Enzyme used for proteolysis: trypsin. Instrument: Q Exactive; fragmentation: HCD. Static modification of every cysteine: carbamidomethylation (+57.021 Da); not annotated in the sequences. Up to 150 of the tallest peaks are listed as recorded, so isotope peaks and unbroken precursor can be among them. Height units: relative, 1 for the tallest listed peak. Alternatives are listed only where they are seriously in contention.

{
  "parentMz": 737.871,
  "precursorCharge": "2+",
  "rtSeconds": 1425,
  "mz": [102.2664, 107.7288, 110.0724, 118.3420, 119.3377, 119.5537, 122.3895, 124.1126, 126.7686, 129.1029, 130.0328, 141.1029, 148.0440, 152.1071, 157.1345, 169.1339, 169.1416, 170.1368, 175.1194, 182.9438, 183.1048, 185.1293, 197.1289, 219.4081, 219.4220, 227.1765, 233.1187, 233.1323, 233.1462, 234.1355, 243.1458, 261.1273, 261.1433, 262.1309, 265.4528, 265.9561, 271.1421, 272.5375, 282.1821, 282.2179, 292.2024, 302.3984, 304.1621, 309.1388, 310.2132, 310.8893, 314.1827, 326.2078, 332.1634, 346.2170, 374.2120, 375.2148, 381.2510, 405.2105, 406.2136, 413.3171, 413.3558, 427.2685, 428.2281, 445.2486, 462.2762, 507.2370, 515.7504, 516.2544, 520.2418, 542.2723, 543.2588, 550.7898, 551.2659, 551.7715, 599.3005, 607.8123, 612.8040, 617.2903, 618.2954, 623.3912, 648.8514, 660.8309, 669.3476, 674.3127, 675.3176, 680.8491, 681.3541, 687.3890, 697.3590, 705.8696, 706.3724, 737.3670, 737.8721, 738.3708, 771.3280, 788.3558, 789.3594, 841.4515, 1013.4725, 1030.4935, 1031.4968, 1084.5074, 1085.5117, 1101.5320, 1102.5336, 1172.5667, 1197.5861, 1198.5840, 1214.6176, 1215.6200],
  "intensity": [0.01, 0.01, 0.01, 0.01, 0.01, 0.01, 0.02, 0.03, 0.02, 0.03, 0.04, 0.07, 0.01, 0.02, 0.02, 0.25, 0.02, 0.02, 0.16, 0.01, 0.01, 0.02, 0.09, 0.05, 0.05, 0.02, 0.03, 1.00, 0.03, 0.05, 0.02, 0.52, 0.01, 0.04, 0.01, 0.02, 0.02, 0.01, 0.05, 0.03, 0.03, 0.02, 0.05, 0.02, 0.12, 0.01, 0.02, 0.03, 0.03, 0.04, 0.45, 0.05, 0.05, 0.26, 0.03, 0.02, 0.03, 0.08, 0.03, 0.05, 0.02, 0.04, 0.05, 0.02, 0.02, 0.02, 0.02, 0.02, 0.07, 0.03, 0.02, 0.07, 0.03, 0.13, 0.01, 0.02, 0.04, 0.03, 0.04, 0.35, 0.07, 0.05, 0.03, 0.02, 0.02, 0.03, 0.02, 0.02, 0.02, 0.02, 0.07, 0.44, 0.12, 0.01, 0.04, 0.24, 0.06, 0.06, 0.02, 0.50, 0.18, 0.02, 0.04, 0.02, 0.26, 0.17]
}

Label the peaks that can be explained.
175.1194 y1 +R, 304.1621 y2 +E, 405.2105 y3 +T, 520.2418 y4 +D, 617.2903 y5 +P, 674.3127 y6 +G, 788.3558 y7 +N, 1030.4935 y8 +K(gg), 515.7504 y8++, 1101.5320 y9 +A, 551.2659 y9++, 1214.6176 y10 +I, 607.8123 y10++, 261.1273 b2 +M(ox)I, 374.2120 b3 +I, 445.2486 b4 +A, 687.3890 b5 +K(gg), 771.3280 y7-NH3, 1013.4725 y8-NH3, 507.2370 y8-NH3++, 1084.5074 y9-NH3, 1197.5861 y10-NH3, 599.3005 y10-NH3++, 197.1289 b2-CH4SO, 310.2132 b3-CH4SO, 381.2510 b4-CH4SO, 623.3912 b5-CH4SO, 233.1323 a2, 346.2170 a3, 705.8696 prec-CH4SO++, 737.8721 prec++, 157.1345 internal-IA-CO, 185.1293 internal-IA, 227.1765 internal-II, 314.1827 internal-AK(gg), 427.2685 internal-IAK(gg), 428.2281 internal-AK(gg)N, 234.1355 a2 iso1, 262.1309 b2 iso1, 375.2148 b3 iso1, 406.2136 y3 iso1, 516.2544 y8++ iso1, 551.7715 y9++ iso1, 618.2954 y5 iso1, 675.3176 y6 iso1, 706.3724 prec-CH4SO++ iso1, 738.3708 prec++ iso1, 789.3594 y7 iso1, 1031.4968 y8 iso1, 1085.5117 y9-NH3 iso1, 1102.5336 y9 iso1, 1198.5840 y10-NH3 iso1, 1215.6200 y10 iso1

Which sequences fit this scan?
M(ox)IIAK(gg)NGPDTER - confident

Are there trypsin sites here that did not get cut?
Zero.

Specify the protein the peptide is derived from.
Ubiquitin-protein ligase E3A (UBE3A, Q05086), residues 825 to 836.

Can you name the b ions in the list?
b2, b3, b4 and b5.

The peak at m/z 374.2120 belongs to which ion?
m/z 374.2120, ion b3, the first 3 residues (MII), charge 1+.